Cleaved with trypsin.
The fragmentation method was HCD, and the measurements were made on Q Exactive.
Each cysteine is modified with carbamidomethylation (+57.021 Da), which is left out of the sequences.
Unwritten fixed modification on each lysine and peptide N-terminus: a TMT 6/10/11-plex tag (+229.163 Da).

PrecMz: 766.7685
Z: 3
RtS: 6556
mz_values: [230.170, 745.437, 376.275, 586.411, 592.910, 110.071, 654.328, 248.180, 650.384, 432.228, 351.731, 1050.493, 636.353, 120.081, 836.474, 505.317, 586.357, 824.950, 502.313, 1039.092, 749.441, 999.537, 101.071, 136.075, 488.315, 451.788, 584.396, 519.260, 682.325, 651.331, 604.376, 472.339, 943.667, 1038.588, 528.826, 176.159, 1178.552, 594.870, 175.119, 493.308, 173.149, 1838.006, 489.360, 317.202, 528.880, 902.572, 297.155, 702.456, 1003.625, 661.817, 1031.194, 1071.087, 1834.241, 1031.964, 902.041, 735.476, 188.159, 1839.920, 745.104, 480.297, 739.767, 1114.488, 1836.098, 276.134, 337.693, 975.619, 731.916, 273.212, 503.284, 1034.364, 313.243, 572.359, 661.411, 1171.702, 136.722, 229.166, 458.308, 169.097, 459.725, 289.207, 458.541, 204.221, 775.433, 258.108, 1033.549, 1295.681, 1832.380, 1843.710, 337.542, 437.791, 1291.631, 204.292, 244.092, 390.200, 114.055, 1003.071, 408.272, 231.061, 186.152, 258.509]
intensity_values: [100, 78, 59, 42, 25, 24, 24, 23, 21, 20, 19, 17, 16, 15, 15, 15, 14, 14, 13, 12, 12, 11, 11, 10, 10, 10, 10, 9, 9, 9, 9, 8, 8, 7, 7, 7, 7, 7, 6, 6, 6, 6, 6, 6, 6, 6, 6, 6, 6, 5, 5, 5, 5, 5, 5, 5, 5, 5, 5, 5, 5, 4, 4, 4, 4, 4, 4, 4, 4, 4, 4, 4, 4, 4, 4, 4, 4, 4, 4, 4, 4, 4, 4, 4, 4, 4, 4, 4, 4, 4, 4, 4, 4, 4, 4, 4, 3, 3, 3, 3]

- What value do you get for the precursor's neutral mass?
  Taking the proton mass 1.00728 off the m/z and then multiplying by 3 gives 2297.284 Da.

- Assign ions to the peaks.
  * 376.28 = y1 +K
* 505.32 = y2 +E
* 636.35 = y3 +M
* 749.44 = y4 +L
* 836.47 = y5 +S
* 999.54 = y6 +Y
* 1295.68 = y9 +PAQ
* 702.46 = b2 +KD
* 351.73 = b2²⁺
* 408.27 = b3²⁺ +L
* 902.57 = b4 +S
* 451.79 = b4²⁺
* 1003.63 = b5 +T
* 502.31 = b5²⁺
* 1171.70 = b7 +PA
* 586.36 = b7²⁺
* 650.38 = b8²⁺ +Q
* 731.92 = b9²⁺ +Y
* 775.43 = b10²⁺ +S
* 493.31 = b5-H2O²⁺
* 975.62 = a5
* 297.16 = PAQ internal
* 101.07 = imm Q
* 136.08 = imm Y
* 230.17 = cleaved tag

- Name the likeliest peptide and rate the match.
  KDLSTPAQYSLMEK (99%)